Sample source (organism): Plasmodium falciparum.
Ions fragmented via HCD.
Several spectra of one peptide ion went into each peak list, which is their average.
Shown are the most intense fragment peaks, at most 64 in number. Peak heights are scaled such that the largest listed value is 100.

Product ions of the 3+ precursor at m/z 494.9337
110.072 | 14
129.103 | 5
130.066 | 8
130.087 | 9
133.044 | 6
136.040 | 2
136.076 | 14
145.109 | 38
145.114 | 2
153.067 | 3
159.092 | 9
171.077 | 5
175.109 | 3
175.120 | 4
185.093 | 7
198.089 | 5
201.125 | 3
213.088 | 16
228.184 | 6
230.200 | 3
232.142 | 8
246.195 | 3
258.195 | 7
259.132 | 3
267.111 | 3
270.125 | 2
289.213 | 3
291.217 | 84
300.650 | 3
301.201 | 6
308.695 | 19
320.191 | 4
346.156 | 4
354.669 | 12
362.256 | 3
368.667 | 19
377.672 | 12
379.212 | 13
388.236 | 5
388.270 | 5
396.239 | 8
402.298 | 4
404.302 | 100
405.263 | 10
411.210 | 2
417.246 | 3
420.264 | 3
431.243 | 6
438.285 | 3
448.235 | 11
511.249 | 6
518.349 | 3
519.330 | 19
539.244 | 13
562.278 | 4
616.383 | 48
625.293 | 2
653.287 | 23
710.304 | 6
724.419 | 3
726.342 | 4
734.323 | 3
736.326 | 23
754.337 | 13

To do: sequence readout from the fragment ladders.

The neutral mass calculated from the precursor m/z 494.9337 and charge 3+ is 1481.779 Da.

y ladder, starting at 19.018 for water plus a proton, read from the C-terminus:
y1 291.217: +272.199 = K(+144.10)
y2 404.302: +113.085 = L/I
y3 519.330: +115.028 = D
y4 616.383: +97.053 = P
Last y ion to whole peptide (MH+): 866.40 = residues left unassigned

Take a proton (1.007) as the start and read the b series from the N-terminus:
b1 232.142: +231.135 = S with the terminal +144.10
b2 379.212: +147.070 = F
b 539.244: +160.032 = a gap that fits C + G (order open)
b 653.287: +114.043 = N
b 754.337: +101.050 = T

The complement of y 616.383 lies 113.07 from b 754.337: L/I

Combined: [iTRAQ4plex]-SF{160.032}NTLPDLK[iTRAQ4plex]. These steps give only the mass of each gap. L is written for L/I.

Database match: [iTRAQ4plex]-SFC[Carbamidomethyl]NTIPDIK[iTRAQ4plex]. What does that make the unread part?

C[Carbamidomethyl] weighs 160.031, for the gap of 160.032.
Whole peptide: calculated 1481.779 Da, measured 1481.779.

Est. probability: 99%
Peak assignments:
m/z 404.302: y2
m/z 291.217: y1
m/z 616.383: y4
m/z 145.109: cleaved tag
m/z 653.287: b4
m/z 736.326: b5-18
m/z 308.695: y4(2+)
m/z 519.330: y3
m/z 213.088: PD internal
m/z 539.244: b3
m/z 379.212: b2
m/z 754.337: b5
m/z 232.142: b1
m/z 185.093: PD-28 internal
m/z 511.249: a3
m/z 133.044: imm. C(cam)
m/z 726.342: a5
m/z 625.293: a4